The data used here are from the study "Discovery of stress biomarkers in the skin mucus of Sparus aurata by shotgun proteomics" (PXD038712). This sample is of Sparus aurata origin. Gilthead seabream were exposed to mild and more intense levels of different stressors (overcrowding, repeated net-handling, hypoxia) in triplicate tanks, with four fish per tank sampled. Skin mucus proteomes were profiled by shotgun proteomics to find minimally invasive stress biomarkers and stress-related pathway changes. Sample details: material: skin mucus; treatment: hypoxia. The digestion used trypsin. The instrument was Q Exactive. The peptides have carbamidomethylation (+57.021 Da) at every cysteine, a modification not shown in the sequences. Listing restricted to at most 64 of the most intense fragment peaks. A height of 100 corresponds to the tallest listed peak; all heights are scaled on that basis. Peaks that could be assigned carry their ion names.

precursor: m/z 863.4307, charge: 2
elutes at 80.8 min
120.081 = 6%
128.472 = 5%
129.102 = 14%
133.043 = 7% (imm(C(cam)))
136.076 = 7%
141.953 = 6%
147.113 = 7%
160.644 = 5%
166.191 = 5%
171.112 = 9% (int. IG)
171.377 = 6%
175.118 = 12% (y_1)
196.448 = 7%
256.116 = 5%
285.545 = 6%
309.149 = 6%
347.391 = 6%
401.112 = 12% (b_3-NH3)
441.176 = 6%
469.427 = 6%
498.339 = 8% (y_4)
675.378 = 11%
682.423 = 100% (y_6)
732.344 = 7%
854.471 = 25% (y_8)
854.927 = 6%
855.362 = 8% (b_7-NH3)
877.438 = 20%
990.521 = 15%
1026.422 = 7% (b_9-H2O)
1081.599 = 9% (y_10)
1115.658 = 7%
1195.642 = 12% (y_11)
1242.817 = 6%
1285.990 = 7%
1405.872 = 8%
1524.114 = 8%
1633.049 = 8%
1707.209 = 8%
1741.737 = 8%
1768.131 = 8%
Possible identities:
1. QECLNNIGDPSPLIR [0.90]
Modified residues: only the fixed ones | Formula: C72H120N22O25S | Theoretical neutral mass: 1724.8516 Da | Mass error: -2.7 ppm | Intensity explained: 47% | Bond coverage: 6 of 14 | Measured neutral mass: 1724.847 Da | Stretches of unproven order: Q1-L4, N6-I7, G8-D9, P10-S11, P12-I14